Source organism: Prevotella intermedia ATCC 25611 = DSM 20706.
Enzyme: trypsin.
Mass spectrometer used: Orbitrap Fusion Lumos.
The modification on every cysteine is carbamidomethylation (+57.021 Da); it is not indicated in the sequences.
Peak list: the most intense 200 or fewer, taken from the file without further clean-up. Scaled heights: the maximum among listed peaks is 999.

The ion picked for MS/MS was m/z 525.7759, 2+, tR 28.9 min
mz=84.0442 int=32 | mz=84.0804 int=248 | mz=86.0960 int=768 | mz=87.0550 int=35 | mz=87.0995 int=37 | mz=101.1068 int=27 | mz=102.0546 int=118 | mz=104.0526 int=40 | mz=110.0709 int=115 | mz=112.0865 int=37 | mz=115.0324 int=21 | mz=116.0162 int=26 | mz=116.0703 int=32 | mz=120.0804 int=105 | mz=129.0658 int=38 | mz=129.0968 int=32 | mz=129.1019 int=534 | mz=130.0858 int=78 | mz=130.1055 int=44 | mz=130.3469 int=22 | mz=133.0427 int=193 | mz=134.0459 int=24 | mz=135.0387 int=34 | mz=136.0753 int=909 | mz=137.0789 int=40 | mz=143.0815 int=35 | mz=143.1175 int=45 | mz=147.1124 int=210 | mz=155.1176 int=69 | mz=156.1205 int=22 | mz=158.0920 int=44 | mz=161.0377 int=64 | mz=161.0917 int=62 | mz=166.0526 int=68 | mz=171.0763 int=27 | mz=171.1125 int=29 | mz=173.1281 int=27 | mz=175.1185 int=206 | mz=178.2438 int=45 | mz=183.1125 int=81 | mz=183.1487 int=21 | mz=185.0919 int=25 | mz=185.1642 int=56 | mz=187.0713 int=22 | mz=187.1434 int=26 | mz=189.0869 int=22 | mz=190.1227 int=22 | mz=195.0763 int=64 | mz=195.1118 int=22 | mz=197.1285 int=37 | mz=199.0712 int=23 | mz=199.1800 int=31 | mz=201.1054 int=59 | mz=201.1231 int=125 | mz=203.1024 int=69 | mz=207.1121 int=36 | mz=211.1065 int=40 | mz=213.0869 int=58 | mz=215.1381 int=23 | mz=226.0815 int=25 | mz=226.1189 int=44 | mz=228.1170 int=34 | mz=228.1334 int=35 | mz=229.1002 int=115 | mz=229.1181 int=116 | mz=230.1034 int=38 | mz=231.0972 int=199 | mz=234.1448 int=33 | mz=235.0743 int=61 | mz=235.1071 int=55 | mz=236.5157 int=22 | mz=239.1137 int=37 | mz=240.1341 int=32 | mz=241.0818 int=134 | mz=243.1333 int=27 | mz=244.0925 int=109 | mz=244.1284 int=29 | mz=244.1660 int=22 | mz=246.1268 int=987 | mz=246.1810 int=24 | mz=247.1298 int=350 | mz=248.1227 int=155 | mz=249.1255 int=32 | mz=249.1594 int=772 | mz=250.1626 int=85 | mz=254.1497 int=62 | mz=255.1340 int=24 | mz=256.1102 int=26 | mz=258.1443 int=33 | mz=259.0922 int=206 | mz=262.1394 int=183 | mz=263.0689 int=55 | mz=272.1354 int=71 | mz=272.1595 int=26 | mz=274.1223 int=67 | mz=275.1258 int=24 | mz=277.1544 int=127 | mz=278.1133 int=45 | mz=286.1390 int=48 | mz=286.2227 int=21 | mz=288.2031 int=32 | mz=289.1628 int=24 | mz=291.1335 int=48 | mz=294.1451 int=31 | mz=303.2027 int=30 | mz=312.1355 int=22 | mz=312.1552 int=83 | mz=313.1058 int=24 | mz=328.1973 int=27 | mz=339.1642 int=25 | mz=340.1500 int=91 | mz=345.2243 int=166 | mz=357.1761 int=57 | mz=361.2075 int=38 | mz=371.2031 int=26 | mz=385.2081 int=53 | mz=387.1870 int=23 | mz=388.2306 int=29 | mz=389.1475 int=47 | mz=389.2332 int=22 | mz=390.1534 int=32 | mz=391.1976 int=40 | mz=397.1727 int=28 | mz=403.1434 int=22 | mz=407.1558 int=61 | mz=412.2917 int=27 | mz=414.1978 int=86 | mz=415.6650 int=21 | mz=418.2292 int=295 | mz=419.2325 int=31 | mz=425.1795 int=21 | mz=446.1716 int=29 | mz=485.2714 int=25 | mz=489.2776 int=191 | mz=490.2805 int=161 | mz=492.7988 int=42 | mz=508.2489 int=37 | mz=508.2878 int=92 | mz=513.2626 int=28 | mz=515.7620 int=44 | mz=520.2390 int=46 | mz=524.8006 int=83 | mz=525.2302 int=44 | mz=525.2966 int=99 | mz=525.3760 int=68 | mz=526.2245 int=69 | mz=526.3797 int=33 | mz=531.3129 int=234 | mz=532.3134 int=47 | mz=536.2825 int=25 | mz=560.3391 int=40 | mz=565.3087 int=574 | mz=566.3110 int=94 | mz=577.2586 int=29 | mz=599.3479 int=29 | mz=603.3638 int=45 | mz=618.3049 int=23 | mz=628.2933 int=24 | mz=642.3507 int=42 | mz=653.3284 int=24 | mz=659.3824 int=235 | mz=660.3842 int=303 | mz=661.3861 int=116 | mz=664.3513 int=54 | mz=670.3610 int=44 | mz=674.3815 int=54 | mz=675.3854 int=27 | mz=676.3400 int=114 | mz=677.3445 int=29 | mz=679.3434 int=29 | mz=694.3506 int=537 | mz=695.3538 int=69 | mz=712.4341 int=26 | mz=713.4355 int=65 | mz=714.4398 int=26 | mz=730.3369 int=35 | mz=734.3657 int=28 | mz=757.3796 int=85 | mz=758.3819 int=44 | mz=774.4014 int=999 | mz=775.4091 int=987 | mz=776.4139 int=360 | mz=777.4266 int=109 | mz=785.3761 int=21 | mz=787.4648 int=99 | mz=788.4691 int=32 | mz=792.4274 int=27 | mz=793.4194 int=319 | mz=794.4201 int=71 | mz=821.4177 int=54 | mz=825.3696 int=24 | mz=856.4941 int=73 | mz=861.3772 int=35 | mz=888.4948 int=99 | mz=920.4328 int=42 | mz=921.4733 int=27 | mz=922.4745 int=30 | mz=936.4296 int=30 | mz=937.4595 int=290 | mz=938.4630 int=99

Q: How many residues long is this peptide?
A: It contains 9 residues.

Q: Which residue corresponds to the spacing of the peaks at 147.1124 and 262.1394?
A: The spacing of 115.0270 matches aspartate (D), whose residue mass is 115.0269.

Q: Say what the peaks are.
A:
* 147.11 = y1 +K
* 262.14 = y2 +D
* 361.21 = y3 +V
* 418.23 = y4 +G
* 531.31 = y5 +I
* 774.40 = y7 +NE
* 937.46 = y8 +Y
* 277.15 = b2 +LY
* 391.20 = b3 +N
* 520.24 = b4 +E
* 129.10 = y1-H2O
* 130.09 = y1-NH3
* 244.13 = y2-H2O
* 201.11 = y4-NH3²⁺
* 642.35 = y6-H2O
* 920.43 = y8-NH3
* 249.16 = a2
* 339.16 = internal NEI-H2O
* 357.18 = internal NEI
* 385.21 = internal IGVD
* 407.16 = internal YNE
* 414.20 = internal NEIG
* 84.04 = immonium E-H2O
* 84.08 = immonium K-NH3
* 86.10 = immonium L/I
* 87.06 = immonium N
* 101.11 = immonium K
* 102.05 = immonium E
* 136.08 = immonium Y
* 87.10 = immonium L/I M+1
* 130.11 = y1-H2O M+1
* 137.08 = immonium Y M+1
* 250.16 = a2 M+1
* 419.23 = y4 M+1
* 532.31 = y5 M+1
* 775.41 = y7 M+1
* 776.41 = y7 M+2
* 938.46 = y8 M+1

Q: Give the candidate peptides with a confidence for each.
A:
- LYNEIGVDK (0.99)
Another precursor seems to contribute: CIDGITVNR (2+), giving y1 175.12, b2 274.12, y2 289.16, y3 388.23, b3 389.15, b4 446.17, y4 489.28, y6 659.38